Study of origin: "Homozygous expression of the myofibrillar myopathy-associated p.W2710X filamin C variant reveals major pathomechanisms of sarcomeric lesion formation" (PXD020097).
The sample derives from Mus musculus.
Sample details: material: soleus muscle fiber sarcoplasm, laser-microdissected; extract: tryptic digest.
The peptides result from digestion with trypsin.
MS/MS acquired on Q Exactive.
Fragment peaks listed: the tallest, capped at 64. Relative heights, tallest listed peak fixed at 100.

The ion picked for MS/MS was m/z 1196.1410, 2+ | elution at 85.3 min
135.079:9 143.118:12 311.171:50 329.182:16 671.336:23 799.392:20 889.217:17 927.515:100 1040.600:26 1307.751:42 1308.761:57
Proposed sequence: (cam)-ISAINDAGVGEPAVIPNVEIVEK - possible
Neutral mass: 2390.267 Da
What each peak is: 143.118 -> a1; 311.171 -> b3-18; 329.182 -> b3; 671.336 -> b6; 799.392 -> b8; 927.515 -> y8; 1040.600 -> y9; 1307.751 -> y12; 1308.761 -> y12 isotope